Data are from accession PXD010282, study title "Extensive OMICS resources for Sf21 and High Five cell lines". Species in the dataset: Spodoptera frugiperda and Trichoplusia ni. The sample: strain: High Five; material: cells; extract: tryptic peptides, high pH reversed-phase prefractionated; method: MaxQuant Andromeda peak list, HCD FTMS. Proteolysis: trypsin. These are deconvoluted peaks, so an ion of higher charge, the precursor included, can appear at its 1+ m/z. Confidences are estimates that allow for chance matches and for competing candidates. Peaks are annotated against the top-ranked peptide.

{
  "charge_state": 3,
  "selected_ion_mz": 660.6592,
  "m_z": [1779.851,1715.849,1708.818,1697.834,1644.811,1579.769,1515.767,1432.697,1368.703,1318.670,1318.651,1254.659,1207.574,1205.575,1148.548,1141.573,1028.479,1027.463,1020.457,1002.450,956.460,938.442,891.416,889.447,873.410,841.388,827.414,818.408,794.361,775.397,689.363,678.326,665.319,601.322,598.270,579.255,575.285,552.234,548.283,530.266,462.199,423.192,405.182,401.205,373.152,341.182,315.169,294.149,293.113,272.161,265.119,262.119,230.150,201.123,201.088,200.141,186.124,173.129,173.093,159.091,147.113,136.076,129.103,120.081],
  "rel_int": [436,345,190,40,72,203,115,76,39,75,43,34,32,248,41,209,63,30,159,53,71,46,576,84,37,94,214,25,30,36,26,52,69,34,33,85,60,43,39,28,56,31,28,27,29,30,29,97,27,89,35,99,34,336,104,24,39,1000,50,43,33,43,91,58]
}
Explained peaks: y1 = 147.113, y2 = 294.149, y3 = 423.192, y4 = 552.234, y5 = 665.319, y6 = 794.361, y7 = 891.416, y8 = 1020.457, y9 = 1148.548, y10 = 1205.575, y11 = 1318.651, y12 = 1432.697, y13 = 1579.769, y14 = 1708.818, y15 = 1779.851, b2 = 201.123, b3 = 272.161, b4 = 401.205, b7 = 775.397, y1-H2O = 129.103, y2-CH4SO = 230.150, y3-H2O = 405.182, y5-CH4SO = 601.322, y7-CH4SO = 827.414, y7-H2O = 873.410, y8-CH4SO = 956.460, y8-H2O = 1002.450, y10-CH4SO = 1141.573, y11-CH4SO = 1254.659, y12-CH4SO = 1368.703, y13-CH4SO = 1515.767, y14-CH4SO = 1644.811, y15-CH4SO = 1715.849, b5-H2O = 530.266, a2 = 173.129, AE-CO internal = 173.093, GK internal = 186.124, AE internal = 201.088, FN internal = 262.119, GKE internal = 315.169, AEFN internal = 462.199, PELEE internal = 598.270, F immonium = 120.081
Proposed peptide: SLAEFNLGKEPELEEM[+15.9949]K, confident
PTMs: oxidation on M16
Molecular formula: C86H138N20O31S
Precursor mass error: +0.0 ppm
Intensity explained: 85%
Bonds covered: 15 of 16
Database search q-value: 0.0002
Species: Trichoplusia ni